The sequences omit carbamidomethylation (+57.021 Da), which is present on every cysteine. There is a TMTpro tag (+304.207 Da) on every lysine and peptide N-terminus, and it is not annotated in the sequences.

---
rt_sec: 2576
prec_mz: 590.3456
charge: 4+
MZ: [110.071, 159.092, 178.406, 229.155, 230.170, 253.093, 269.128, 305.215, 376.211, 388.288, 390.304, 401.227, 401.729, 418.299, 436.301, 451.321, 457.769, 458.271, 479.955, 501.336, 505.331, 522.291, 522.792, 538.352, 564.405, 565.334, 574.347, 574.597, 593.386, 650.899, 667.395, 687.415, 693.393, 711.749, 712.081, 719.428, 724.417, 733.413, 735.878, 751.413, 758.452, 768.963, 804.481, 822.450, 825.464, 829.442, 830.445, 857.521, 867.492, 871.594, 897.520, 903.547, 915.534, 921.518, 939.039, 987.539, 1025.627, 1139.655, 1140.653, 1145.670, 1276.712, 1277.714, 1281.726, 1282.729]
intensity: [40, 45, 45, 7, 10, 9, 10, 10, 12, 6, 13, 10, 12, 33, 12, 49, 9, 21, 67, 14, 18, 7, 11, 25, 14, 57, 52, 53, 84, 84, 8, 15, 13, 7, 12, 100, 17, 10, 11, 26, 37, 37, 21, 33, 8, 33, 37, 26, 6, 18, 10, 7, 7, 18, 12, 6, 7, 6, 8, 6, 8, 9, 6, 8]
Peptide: IM(ox)WAVHN(deam)GTRPPLIK (99%)
Formula: C96[13C]14H178N24[15N]4O26S
Monoisotopic mass: 2357.3539 Da
Mass error: -0.3 ppm
Species: Homo sapiens
Precursor neutral mass: 2357.353 Da
Order not shown by the fragments: G8-R10, P11-L13
Fragment ions: 110.071 H immonium | 159.092 W immonium | 253.093 HN(deam) internal | 305.215 whole tag | 390.304 a1 | 418.299 b1 | 436.301 y5++ | 451.321 y1 | 479.955 y10+++ | 501.336 b2-CH4SO | 564.405 y2 | 565.334 b2 | 574.347 prec-CH4SO++++ | 574.597 prec-CH4SO++++ isotope | 593.386 y8++ | 650.899 y9++ | 687.415 b3-CH4SO | 719.428 y10++ | 735.878 b10-NH3++ | 751.413 b3 | 758.452 b4-CH4SO | 768.963 y11++ | 804.481 y12++ | 822.450 b4 | 857.521 b5-CH4SO | 871.594 y5 | 897.520 y13++ | 921.518 b5

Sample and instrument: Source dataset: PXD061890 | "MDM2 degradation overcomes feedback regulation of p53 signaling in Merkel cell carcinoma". In terms of species, the sample is from Homo sapiens. The enzyme used for digestion was trypsin. Precursors were fragmented using HCD; instrument: Orbitrap Fusion Lumos.